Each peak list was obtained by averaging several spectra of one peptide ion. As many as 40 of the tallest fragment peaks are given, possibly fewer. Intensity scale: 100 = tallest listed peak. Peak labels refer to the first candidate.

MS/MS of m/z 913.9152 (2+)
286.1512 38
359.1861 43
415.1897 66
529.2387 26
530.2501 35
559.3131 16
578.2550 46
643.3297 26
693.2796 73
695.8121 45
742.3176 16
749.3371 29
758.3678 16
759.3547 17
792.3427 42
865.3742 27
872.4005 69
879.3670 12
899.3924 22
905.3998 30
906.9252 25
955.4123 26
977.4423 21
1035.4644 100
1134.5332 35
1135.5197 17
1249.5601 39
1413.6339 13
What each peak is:
ion	m/z
y9	1035.4644
b5	693.2796
y8	872.4005
b3	415.1897
b4	578.2550
y3	359.1861
b6	792.3427
y11	1249.5601
b2	286.1512
y5	530.2501
y10	1134.5332
precursor-NH3(2+)	905.3998
y6	643.3297
b7	955.4123
y10 isotope	1135.5197
y7	758.3678
Assignment: VWEYDVYNDLGNPDK (almost certain)
Calculated monoisotopic mass: 1825.8159 Da
Bonds covered: 10 of 14
Stretches of unproven order: V1-W2, G11-N12, P13-K15

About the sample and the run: Species sampled: Zea mays. Ions fragmented via CID.